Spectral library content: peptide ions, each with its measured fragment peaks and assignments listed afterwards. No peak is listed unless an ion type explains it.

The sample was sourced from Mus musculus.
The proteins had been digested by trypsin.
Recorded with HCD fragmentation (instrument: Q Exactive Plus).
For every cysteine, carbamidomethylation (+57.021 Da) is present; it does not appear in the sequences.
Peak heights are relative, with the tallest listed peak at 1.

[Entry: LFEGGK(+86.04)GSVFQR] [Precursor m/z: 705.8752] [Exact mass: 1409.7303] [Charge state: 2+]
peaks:
[120.08,0.66](imm(F)) [175.12,0.22](y1) [187.07,0.09](int(EG))
[233.17,0.45](a2) [261.16,0.08](b2) [272.16,0.04](int(GK(+86.04)))
[286.15,0.05](y2-NH3) [303.18,0.08](y2) [329.18,0.10](int(GGK(+86.04)))
[450.25,0.24](y3) [454.25,0.06](y7++) [458.22,0.05](int(EGGK(+86.04)))
[549.32,0.09](y4) [566.80,0.05](y10-H2O++) [575.80,0.07](y10++)
[636.35,0.18](y5) [640.33,0.04](y11-H2O++) [649.34,0.10](y11++)
[675.36,0.04](y6-H2O) [676.35,0.05](y6-NH3) [693.37,1.00](y6)
[907.50,0.14](y7) [964.52,0.27](y8) [1021.55,0.37](y9)
[1132.57,0.22](y10-H2O) [1150.59,0.63](y10) [1297.65,0.06](y11)
Confidence: 90%

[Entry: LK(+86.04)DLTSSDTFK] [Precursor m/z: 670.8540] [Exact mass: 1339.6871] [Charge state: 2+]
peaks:
[120.08,0.30](imm(F)) [129.10,0.34](y1-H2O) [130.09,0.17](y1-NH3)
[147.11,0.38](y1) [187.14,0.26](int(LT-CO)) [215.14,0.12](int(LT))
[294.18,0.18](y2) [328.22,0.28](b2) [330.17,0.28](int(K(+86.04)D))
[395.23,0.25](y3) [443.25,0.35](b3) [510.25,0.13](y4)
[597.29,0.18](y5) [684.32,0.36](y6) [785.37,0.42](y7)
[898.46,0.29](y8) [995.47,0.12](y9-H2O) [1013.48,1.00](y9)
[1227.60,0.20](y10)
Confidence: 90%

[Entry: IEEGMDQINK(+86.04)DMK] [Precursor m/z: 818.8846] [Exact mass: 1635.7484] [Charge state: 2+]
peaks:
[104.05,0.09](imm(M)) [129.10,0.11](y1-H2O) [130.09,0.08](y1-NH3)
[147.11,0.20](y1) [187.07,0.12](int(EG)) [215.14,1.00](a2)
[231.10,0.09](int(EE-CO)) [241.08,0.13](int(EE-H2O)) [243.13,0.75](b2)
[244.09,0.21](int(DQ)) [259.09,0.13](int(EE)) [278.15,0.32](y2)
[298.10,0.11](int(EEG-H2O)) [316.11,0.17](int(EEG)) [329.18,0.18](int(NK(+86.04)))
[372.18,0.09](b3) [393.18,0.27](y3) [432.15,0.10](int(GMDQ))
[444.21,0.23](int(NK(+86.04)D)) [557.30,0.08](int(INK(+86.04)D)) [607.31,0.32](y4)
[704.34,0.15](y5-NH3) [721.36,0.76](y5) [834.44,0.39](y6)
[945.47,0.18](y7-NH3) [962.50,0.23](y7) [1060.51,0.09](y8-NH3)
[1077.53,0.43](y8) [1265.59,0.29](y10) [1394.63,0.16](y11)
Confidence: 90%

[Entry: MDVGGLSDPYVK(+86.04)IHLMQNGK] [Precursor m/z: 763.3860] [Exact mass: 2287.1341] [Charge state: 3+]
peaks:
[104.05,0.32](imm(M)) [129.10,0.76](y1-H2O) [136.08,0.34](imm(Y))
[143.12,0.13](int(GL-CO)) [147.11,0.20](y1) [171.11,0.14](int(GL))
[186.12,0.13](y2-H2O) [187.11,0.14](y2-NH3) [204.13,0.34](y2)
[214.12,0.14](int(VGG)) [219.08,0.33](a2) [228.13,0.14](int(GGL))
[233.13,0.19](int(PY-CO)) [247.08,1.00](b2) [261.13,0.25](int(PY))
[318.18,0.19](y3) [376.15,0.17](int(DPY)) [574.33,0.16](int(PYVK(+86.04)))
[577.28,0.24](y5) [627.36,0.16](y10++) [690.36,0.19](y6)
[757.42,0.25](y12++) [827.42,0.52](y7) [940.51,0.31](y8)
[1154.65,0.38](y9)
Confidence: 90%